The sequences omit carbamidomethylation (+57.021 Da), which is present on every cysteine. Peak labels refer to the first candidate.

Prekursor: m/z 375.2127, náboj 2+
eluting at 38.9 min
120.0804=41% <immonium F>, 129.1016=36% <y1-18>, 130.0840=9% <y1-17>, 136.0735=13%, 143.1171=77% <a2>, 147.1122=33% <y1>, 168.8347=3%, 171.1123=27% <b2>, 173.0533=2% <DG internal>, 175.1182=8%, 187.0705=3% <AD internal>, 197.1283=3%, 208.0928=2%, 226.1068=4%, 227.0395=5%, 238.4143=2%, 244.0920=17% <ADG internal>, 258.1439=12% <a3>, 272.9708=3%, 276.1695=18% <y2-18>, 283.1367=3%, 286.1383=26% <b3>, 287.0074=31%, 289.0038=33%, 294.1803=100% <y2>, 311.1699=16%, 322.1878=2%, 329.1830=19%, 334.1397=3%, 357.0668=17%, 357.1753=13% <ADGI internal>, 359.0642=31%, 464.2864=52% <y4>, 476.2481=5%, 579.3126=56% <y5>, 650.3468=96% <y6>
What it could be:
1) VADGIFK (prob. 0.98)
Molecular formula: C35H56N8O10
Precursor mass error: -1.5 ppm
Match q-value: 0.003
From protein: Small ribosomal subunit protein uS3 (RPS3, P23396)
Protein positions: 12-18
Protein's organism: Homo sapiens
Measured neutral mass: 748.411 Da
Specificity: one end was not made by the enzyme
Residues whose order the peaks leave open: G4-I5

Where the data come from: Origin (species): Homo sapiens. The sample: material: cancer cell line. Digested with trypsin. The experiment used Q Exactive Plus as its mass spectrometer.